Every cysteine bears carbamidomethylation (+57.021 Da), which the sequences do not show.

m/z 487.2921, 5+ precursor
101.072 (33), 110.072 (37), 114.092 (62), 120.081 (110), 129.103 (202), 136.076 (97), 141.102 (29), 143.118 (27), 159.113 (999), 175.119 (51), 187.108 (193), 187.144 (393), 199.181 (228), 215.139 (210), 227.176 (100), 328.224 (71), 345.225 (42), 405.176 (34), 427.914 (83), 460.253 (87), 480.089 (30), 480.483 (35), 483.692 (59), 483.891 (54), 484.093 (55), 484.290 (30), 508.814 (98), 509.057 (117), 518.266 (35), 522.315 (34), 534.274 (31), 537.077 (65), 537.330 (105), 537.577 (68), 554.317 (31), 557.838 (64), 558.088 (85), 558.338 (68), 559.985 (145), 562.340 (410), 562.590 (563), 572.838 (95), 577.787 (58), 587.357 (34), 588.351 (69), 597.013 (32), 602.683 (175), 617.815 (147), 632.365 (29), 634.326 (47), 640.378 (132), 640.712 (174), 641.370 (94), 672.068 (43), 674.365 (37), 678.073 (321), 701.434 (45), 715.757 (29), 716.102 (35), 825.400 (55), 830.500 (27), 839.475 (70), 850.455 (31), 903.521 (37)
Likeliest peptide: SVTLLIKGPNKHTLTQIKDAVR, probability 99%
Calculated monoisotopic mass: 2431.4275 Da
Precursor error: -1.4 ppm
Cleavages seen: 13 of 21
From protein: T-complex protein 1 subunit zeta (CCT6A, P40227)
Measured neutral mass: 2431.424 Da
Fragment assignments: a2+ (159.113), int. TL-CO (187.144), y18+++ (678.073), int. LL-CO (199.181), int. TL (215.139), b2+ (187.108), y16+++ (602.683), y17+++ iso1 (640.712), y15+++ (559.985), y17+++ (640.378), int. LL (227.176), y10++ (572.838), y11++ (641.370), y4+ (460.253), y11+++ (427.914), int. TLL (328.224), y15++ (839.475), y5+ (588.351), p-H2O^5 (483.692), p-NH3^5 iso1 (484.093), p-NH3^5 (483.891), y1+ (175.119), y6+ (701.434), y3+ (345.225), H immonium (110.072), y16++ (903.521), y9++ (522.315), Q immonium (101.072), p-NH3^5 iso2 (484.290), y11-H2O++ (632.365)

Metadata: The sample was obtained from Homo sapiens. Conditions of this sample: extract: K-GG peptide immunoprecipitation; treatment: none. Digest: trypsin. Frag. method: HCD.